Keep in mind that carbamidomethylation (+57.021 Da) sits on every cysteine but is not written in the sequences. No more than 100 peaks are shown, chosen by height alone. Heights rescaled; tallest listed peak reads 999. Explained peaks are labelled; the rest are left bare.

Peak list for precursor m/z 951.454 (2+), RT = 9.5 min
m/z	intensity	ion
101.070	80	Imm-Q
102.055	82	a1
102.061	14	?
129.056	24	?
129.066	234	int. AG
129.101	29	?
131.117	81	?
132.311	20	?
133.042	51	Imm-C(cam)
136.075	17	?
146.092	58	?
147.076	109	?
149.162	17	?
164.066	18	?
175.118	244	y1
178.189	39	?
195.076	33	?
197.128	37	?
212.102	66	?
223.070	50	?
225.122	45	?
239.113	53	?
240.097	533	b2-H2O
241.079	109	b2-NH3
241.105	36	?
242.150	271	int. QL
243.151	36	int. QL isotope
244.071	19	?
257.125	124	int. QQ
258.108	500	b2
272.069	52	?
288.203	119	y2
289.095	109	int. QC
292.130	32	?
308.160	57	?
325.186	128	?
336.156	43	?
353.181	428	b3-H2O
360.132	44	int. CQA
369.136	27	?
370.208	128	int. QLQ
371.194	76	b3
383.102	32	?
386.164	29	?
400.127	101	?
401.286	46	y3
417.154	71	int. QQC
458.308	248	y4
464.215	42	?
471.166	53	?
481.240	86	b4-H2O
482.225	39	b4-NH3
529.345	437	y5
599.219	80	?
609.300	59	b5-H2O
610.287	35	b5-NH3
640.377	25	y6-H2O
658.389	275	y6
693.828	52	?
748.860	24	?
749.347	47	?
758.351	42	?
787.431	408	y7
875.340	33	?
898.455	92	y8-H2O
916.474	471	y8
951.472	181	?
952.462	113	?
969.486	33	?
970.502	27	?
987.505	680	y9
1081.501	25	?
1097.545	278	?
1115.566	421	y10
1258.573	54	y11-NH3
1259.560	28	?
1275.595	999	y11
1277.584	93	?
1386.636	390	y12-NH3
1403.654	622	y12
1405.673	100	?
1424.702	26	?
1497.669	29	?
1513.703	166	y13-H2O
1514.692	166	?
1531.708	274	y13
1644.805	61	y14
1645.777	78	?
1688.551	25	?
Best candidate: EQLQQCQAEEEAGLLR - 99%
Calculated monoisotopic mass: 1900.8949 Da; Share of listed intensity explained: 76%; Bonds covered: 14 of 15; Neutral mass: 1900.893 Da

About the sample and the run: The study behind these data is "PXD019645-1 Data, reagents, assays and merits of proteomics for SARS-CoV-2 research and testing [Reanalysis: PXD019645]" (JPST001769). enzyme=trypsin. Tandem mass spectra were obtained on Orbitrap Fusion Lumos.